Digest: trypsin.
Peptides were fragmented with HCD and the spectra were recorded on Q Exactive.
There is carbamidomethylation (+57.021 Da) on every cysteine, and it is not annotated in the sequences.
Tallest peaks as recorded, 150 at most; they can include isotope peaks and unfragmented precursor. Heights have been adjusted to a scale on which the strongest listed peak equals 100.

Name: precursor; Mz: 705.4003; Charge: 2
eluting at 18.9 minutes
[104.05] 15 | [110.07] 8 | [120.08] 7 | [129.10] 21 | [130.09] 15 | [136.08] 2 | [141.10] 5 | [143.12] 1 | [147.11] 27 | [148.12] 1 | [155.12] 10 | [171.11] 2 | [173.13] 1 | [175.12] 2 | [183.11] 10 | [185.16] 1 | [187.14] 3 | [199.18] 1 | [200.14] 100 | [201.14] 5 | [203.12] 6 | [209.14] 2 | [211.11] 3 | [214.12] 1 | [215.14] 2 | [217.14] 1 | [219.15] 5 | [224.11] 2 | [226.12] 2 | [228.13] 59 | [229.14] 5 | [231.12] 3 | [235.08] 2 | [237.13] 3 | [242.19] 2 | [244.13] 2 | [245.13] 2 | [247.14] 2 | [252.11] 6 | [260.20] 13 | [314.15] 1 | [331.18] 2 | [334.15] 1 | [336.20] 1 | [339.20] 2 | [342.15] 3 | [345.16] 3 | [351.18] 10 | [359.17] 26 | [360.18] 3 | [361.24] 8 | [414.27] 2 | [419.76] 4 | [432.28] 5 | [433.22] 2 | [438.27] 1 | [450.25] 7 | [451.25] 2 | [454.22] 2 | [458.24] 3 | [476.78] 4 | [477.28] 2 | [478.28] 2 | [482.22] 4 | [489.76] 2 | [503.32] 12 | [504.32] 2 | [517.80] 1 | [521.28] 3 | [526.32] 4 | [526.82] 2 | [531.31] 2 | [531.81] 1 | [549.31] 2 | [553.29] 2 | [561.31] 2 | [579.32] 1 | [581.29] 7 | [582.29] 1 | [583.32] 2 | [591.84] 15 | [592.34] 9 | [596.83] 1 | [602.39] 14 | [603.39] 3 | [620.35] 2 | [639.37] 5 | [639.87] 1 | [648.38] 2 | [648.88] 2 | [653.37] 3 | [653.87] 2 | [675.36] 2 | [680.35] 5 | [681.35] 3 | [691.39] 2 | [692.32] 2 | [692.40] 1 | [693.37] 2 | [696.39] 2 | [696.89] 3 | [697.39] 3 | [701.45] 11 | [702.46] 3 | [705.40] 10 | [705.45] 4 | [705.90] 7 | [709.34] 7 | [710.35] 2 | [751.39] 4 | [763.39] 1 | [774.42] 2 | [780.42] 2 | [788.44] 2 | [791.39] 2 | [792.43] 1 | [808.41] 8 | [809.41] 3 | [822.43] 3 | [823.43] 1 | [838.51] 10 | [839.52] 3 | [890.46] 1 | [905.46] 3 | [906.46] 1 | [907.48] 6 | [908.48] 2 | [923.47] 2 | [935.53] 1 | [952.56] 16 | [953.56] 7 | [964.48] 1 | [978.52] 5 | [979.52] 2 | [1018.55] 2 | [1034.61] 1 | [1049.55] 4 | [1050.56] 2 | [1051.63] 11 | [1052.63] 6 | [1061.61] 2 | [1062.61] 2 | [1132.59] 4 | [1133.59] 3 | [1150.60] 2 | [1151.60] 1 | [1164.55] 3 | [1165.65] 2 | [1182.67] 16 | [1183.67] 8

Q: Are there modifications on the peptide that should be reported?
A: No modifications to list.

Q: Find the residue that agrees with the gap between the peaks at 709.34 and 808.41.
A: Observed 99.07, residue mass 99.07, matched to valine (V).

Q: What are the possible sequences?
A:
* NIMVNHVVAATLK [0.99]

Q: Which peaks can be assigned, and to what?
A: 104.05 immonium M, 110.07 immonium H, 129.10 y1-H2O+, 130.09 y1-NH3+, 143.12 int VA-CO, 147.11 y1+, 148.12 y1+ isotope, 171.11 int VA, 187.14 int TL-CO, 200.14 a2+, 201.14 a2+ isotope, 203.12 int MV-CO, 209.14 int HV-CO, 211.11 b2-NH3+, 214.12 int VN, 215.14 int TL, 217.14 int IM-CO, 224.11 int NH-CO, 226.12 int AAT-H2O, 228.13 b2+, 229.14 b2+ isotope, 231.12 int MV, 237.13 int HV, 242.19 y2-H2O+, 244.13 int AAT, 245.13 int IM, 252.11 int NH, 260.20 y2+, 331.18 a3+, 336.20 int HVV, 342.15 b3-NH3+, 345.16 int MVN, 351.18 int VNH, 359.17 b3+, 360.18 b3+ isotope, 361.24 y3+, 414.27 y4-H2O+, 419.76 y8++, 432.28 y4+, 450.25 int VNHV, 451.25 int VNHV isotope, 458.24 b4+, 476.78 y9++, 477.28 y9++ isotope, 482.22 int MVNH, 489.76 b9++, 503.32 y5+, 504.32 y5+ isotope, 517.80 y10-NH3++, 526.32 y10++, 526.82 y10++ isotope, 583.32 y11-NH3++, 591.84 y11++, 592.34 y11++ isotope, 602.39 y6+, 603.39 y6+ isotope, 639.37 y12-H2O++, 639.87 y12-H2O++ isotope, 648.38 y12++, 648.88 y12++ isotope, 681.35 a6+, 692.32 b6-NH3+, 696.39 prec-H2O++, 696.89 prec-NH3++, 697.39 prec-NH3++ isotope, 701.45 y7+, 702.46 y7+ isotope, 705.40 prec++, 705.90 prec++ isotope, 709.34 b6+, 710.35 b6+ isotope, 780.42 a7+, 791.39 b7-NH3+, 808.41 b7+, 809.41 b7+ isotope, 838.51 y8+, 839.52 y8+ isotope, 890.46 b8-NH3+, 907.48 b8+, 908.48 b8+ isotope, 935.53 y9-NH3+, 952.56 y9+, 953.56 y9+ isotope, 978.52 b9+, 979.52 b9+ isotope, 1049.55 b10+, 1050.56 b10+ isotope, 1051.63 y10+, 1052.63 y10+ isotope, 1132.59 b11-H2O+, 1133.59 b11-H2O+ isotope, 1150.60 b11+, 1151.60 b11+ isotope, 1182.67 y11+, 1183.67 y11+ isotope

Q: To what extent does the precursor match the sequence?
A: The mass error is 0.0 ppm, as the calculated m/z is 705.4003.

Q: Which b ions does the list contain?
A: b2, b3, b4, b6, b7, b8, b9, b10 and b11.

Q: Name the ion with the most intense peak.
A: m/z 200.14 corresponds to a2+, i.e. the first 2 residues (NI), charge 1+, minus CO.

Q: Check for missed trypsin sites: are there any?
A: Zero missed sites.